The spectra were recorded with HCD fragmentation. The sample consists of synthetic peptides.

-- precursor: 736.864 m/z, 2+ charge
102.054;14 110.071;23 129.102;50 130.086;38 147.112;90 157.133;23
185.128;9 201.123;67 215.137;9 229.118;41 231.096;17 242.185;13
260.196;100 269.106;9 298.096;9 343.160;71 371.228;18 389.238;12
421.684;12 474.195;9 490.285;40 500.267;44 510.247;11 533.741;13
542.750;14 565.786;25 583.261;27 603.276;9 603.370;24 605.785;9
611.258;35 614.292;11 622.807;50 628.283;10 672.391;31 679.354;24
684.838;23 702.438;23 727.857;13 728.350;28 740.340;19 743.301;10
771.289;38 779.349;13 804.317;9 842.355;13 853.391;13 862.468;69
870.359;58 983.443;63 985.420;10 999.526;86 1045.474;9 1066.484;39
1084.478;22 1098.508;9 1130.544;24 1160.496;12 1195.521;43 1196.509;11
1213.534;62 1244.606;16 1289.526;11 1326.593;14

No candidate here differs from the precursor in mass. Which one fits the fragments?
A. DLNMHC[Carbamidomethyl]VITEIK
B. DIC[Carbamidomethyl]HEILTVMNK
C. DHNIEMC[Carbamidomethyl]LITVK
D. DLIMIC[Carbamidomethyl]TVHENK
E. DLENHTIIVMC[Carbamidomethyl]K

A (DLNMHC[Carbamidomethyl]VITEIK).

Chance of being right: 99%
Annotated peaks:
260.196  y2
147.112  y1
999.526  y8
343.160  b3
862.468  y7
201.123  a2
983.443  b8
1213.534  b10
870.359  b7
129.102  y1-H2O
622.807  y10 2+
500.267  y8 2+
1195.521  b10-H2O
229.118  b2
490.285  y4
1066.484  b9-H2O
771.289  b6
130.086  y1-NH3
611.258  b5
728.350  precursor-NH3 2+
583.261  a5
565.786  y9 2+
679.354  y11 2+
603.370  y5
110.071  immonium H
702.438  y6
371.228  y3-H2O
231.096  TE internal
1244.606  y10
102.054  immonium E
542.750  b9 2+
242.185  y2-H2O
533.741  b9-H2O 2+
727.857  precursor-H2O 2+
389.238  y3
614.292  y10-NH3 2+
510.247  HC[Carbamidomethyl]VI internal
1196.509  b10-NH3
269.106  MH internal
298.096  HC[Carbamidomethyl] internal
215.137  IT internal